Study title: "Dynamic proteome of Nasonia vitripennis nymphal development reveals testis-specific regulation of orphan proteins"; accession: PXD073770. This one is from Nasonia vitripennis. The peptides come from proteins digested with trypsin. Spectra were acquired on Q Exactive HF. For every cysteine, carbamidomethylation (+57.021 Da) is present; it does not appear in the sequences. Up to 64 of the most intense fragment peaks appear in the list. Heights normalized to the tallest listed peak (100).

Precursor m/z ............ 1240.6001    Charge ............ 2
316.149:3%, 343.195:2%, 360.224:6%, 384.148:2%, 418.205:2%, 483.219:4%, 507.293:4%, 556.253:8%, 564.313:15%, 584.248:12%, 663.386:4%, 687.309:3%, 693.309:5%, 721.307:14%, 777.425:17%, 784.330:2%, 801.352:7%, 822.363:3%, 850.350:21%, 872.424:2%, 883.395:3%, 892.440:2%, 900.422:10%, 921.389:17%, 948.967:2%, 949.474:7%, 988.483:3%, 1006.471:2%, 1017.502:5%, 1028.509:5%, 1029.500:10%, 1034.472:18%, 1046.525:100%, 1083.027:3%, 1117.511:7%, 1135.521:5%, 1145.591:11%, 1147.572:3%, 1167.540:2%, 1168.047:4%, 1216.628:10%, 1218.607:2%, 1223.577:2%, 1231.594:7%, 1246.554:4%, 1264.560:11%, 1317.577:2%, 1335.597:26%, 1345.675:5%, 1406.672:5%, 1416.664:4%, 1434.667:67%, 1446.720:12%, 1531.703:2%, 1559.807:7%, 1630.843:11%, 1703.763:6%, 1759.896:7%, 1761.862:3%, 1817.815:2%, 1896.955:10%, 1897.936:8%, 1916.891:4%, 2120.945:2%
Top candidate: SVEMHHEALTEAVPGDNVGFNVK (high)
Precursor mass error: +2.2 ppm
Cleavages seen: 18 of 22
Ions assigned:
316.149:3% (b3), 343.195:2% (y3-NH3), 360.224:6% (y3), 384.148:2% (internal PGDN), 418.205:2% (internal NVGF), 483.219:4% (internal PGDNV), 507.293:4% (y4), 556.253:8% (a5), 564.313:15% (y5), 584.248:12% (b5), 663.386:4% (y6), 687.309:3% (?), 693.309:5% (a6), 721.307:14% (b6), 777.425:17% (y7), 784.330:2% (?), 801.352:7% (?), 822.363:3% (?), 850.350:21% (b7), 872.424:2% (?), 883.395:3% (?), 892.440:2% (?), 900.422:10% (?), 921.389:17% (b8), 948.967:2% (y18^2+), 949.474:7% (y9), 988.483:3% (?), 1006.471:2% (a9), 1017.502:5% (y19^2+), 1028.509:5% (y10-H2O), 1029.500:10% (y10-NH3), 1034.472:18% (b9), 1046.525:100% (y10), 1083.027:3% (y20^2+), 1117.511:7% (b10-H2O), 1135.521:5% (b10), 1145.591:11% (y11), 1147.572:3% (?), 1167.540:2% (b22^2+), 1168.047:4% (b22^2+ iso1), 1216.628:10% (y12), 1218.607:2% (?), 1223.577:2% (?), 1231.594:7% (precursor-H2O^2+), 1246.554:4% (b11-H2O), 1264.560:11% (b11), 1317.577:2% (b12-H2O), 1335.597:26% (b12), 1345.675:5% (y13), 1406.672:5% (a13), 1416.664:4% (b13-H2O), 1434.667:67% (b13), 1446.720:12% (y14), 1531.703:2% (b14), 1559.807:7% (y15), 1630.843:11% (y16), 1703.763:6% (b16), 1759.896:7% (y17), 1761.862:3% (?), 1817.815:2% (b17), 1896.955:10% (y18), 1897.936:8% (?), 1916.891:4% (b18), 2120.945:2% (?)